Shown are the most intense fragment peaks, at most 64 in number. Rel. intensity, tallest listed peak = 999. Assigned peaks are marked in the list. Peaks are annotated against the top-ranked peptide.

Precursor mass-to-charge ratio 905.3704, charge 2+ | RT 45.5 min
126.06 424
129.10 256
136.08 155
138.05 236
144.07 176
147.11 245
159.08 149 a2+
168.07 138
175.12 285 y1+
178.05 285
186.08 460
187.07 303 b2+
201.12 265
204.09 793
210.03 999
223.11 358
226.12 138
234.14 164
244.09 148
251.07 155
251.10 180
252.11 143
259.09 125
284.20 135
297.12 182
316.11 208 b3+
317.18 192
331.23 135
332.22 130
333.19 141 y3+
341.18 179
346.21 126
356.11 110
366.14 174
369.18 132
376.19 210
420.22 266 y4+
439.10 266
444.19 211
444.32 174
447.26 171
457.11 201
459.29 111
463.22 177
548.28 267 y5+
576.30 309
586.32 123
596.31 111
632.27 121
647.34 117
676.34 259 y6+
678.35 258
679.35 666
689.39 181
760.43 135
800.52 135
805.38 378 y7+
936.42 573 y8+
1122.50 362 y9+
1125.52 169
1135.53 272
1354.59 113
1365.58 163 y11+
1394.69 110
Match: DAEEDQWMEQQSSAR
ID confidence: almost certain, 99%
Elemental formula: C72H108N22O31S
Theoretical neutral mass: 1808.7272 Da
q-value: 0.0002
Organism: Porites lobata
Order not fixed by the main ion series: D1-A2, D5-Q6, S13-A14

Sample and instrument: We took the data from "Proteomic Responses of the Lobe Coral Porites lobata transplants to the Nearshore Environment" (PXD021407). organism=Porites lobata. The protease here was trypsin. Which instrument and fragmentation? Q Exactive and HCD.